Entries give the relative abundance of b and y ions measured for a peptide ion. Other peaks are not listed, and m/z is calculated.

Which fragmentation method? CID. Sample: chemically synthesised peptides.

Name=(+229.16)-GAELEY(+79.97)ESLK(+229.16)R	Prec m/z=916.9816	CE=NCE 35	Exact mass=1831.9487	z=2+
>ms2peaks
287.192 = 110 = b(1), 358.229 = 280 = b(2), 431.271 = 20 = y(5)(2+), 487.271 = 929 = b(3), 532.377 = 460 = y(2), 600.355 = 350 = b(4)
645.461 = 190 = y(3), 673.850 = 110 = y(8)(2+), 729.398 = 999 = b(5), 732.493 = 889 = y(4), 738.371 = 60 = y(9)(2+), 773.889 = 170 = y(10)(2+)
829.926 = 639 = b(10)(2+), 861.536 = 340 = y(5), 972.428 = 190 = b(6), 1101.470 = 589 = b(7), 1104.565 = 599 = y(6), 1188.502 = 80 = b(8)
1233.608 = 170 = y(7), 1301.586 = 70 = b(9), 1346.692 = 500 = y(8), 1475.734 = 50 = y(9), 1546.772 = 90 = y(10), 1658.844 = 519 = b(10)
//

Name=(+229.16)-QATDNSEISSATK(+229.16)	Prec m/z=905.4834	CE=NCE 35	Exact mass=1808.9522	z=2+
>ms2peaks
358.229 = 211 = b(1), 376.276 = 173 = y(1), 429.266 = 211 = b(2), 477.323 = 154 = y(2), 530.314 = 96 = b(3), 548.361 = 135 = y(3)
635.393 = 173 = y(4), 645.341 = 999 = b(4), 722.425 = 384 = y(5), 759.383 = 154 = b(5), 835.509 = 288 = y(6), 846.415 = 96 = b(6)
964.551 = 96 = y(7), 975.458 = 269 = b(7), 1051.583 = 250 = y(8), 1088.542 = 230 = b(8), 1165.626 = 749 = y(9), 1175.574 = 96 = b(9)
1262.606 = 77 = b(10), 1280.653 = 135 = y(10), 1333.643 = 96 = b(11), 1381.701 = 154 = y(11), 1434.691 = 135 = b(12), 1452.738 = 269 = y(12)
//

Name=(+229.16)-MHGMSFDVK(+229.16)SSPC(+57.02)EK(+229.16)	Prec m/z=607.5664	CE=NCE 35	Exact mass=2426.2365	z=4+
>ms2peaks
249.638 = 30 = b(2)(2+), 278.149 = 90 = b(3)(2+), 333.178 = 30 = y(3)(2+), 343.669 = 90 = b(4)(2+), 361.211 = 20 = b(1), 376.276 = 160 = y(1)
381.704 = 819 = y(4)(2+), 387.185 = 120 = b(5)(2+), 425.221 = 60 = y(5)(2+), 431.913 = 10 = y(7)(3+), 460.720 = 50 = b(6)(2+), 464.936 = 20 = y(8)(3+)
468.737 = 20 = y(6)(2+), 497.933 = 50 = b(9)(3+), 498.270 = 999 = b(2), 503.278 = 20 = y(9)(3+), 505.318 = 210 = y(2), 518.233 = 370 = b(7)(2+)
526.944 = 310 = b(10)(3+), 552.301 = 50 = y(10)(3+), 555.291 = 60 = b(3), 555.955 = 480 = b(11)(3+), 567.767 = 170 = b(8)(2+), 581.311 = 90 = y(11)(3+)
588.306 = 70 = b(12)(3+), 624.992 = 20 = y(12)(3+), 641.649 = 60 = b(13)(3+), 643.999 = 50 = y(13)(3+), 647.365 = 250 = y(7)(2+), 665.349 = 140 = y(3)
684.663 = 80 = b(14)(3+), 686.332 = 60 = b(4), 696.900 = 190 = y(8)(2+), 746.396 = 110 = b(9)(2+), 754.413 = 260 = y(9)(2+), 762.402 = 999 = y(4)
773.364 = 30 = b(5), 789.912 = 70 = b(10)(2+), 827.947 = 80 = y(10)(2+), 833.428 = 829 = b(11)(2+), 849.434 = 60 = y(5), 871.463 = 200 = y(11)(2+)
936.466 = 90 = y(6), 936.984 = 50 = y(12)(2+), 961.970 = 10 = b(13)(2+), 1035.459 = 20 = b(7)
//

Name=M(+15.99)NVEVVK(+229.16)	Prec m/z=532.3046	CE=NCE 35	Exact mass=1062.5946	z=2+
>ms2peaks
262.086 = 210 = b(2), 361.154 = 612 = b(3), 376.276 = 660 = y(1), 475.344 = 935 = y(2), 490.197 = 306 = b(4), 574.413 = 435 = y(3)
589.265 = 387 = b(5), 688.333 = 258 = b(6), 703.455 = 999 = y(4), 802.524 = 161 = y(5)
//

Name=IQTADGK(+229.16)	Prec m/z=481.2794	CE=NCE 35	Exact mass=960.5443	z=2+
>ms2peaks
242.150 = 360 = b(2), 343.198 = 130 = b(3), 360.708 = 40 = y(5)(2+), 376.276 = 80 = y(1), 414.235 = 90 = b(4), 424.737 = 70 = y(6)(2+)
433.297 = 260 = y(2), 529.262 = 130 = b(5), 548.324 = 290 = y(3), 586.283 = 20 = b(6), 619.361 = 240 = y(4), 720.409 = 999 = y(5)
//